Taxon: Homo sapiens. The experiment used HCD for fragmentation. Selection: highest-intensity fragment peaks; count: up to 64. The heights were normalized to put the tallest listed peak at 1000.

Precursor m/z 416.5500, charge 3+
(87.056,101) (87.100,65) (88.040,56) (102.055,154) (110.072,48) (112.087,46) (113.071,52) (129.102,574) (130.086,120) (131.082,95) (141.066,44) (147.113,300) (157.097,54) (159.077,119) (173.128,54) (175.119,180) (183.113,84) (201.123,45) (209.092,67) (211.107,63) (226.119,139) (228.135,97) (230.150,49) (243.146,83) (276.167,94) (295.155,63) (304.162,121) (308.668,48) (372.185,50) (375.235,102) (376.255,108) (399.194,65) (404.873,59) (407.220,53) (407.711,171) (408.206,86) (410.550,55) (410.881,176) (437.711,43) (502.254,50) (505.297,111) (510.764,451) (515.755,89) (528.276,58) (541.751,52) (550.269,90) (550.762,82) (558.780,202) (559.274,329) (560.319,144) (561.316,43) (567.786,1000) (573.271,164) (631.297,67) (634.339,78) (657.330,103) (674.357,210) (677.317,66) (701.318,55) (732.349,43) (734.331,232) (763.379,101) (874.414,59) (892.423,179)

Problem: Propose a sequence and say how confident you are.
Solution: LNKEEEETKK
Confidence: 0.90

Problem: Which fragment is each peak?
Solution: imm N 87.056; imm E 102.055; y1-H2O 129.102; y1-NH3 130.086; y1 147.113; b2-NH3 211.107; b2 228.135; int. TK 230.150; int. NK 243.146; y5-H2O++ 308.668; b6++ 372.185; y3 376.255; p-H2O+++ 410.550; p-NH3+++ 410.881; y7-H2O++ 437.711; y8-NH3++ 502.254; y4 505.297; y8++ 510.764; y9-H2O++ 558.780; y9-NH3++ 559.274; y9++ 567.786; y5 634.339; y6 763.379; y7-H2O 874.414; y7 892.423

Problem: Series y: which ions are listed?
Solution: y1, y3, y4, y5, y6, y7, y8 and y9.